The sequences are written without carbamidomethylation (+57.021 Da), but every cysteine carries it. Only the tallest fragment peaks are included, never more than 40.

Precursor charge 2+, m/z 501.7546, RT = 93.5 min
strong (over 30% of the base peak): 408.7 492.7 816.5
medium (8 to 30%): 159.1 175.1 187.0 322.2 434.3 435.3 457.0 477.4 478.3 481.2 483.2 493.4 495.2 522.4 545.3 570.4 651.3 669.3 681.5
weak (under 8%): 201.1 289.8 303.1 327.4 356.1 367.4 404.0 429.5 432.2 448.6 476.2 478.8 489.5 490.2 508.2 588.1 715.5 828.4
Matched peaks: {"y1": 175.1, "y2": 322.2, "y3": 435.3, "y4": 522.4, "y5": 669.3, "y6": 816.5, "y6²⁺": 408.7, "b2": 187.0, "b4": 481.2, "b7": 828.4, "y5-H2O": 651.3, "a2": 159.1, "precursor-H2O²⁺": 492.7}
Candidates:
#1 SVFM[+15.9949]SLFR: 99%
Modifications: oxidation on M4; Chemical formula: C46H71N11O12S; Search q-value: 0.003

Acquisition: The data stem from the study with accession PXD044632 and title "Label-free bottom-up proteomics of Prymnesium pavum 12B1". The sample derives from Prymnesium parvum. Sample details: strain: 12B1; material: lyophilized cell pellet; extract: tryptic peptides (urea/SDS lysate). Protease: trypsin. Mass spectrometer: Orbitrap Fusion. Fragmentation method: CID. Low-resolution MS/MS; allow 0.5 m/z on fragment masses.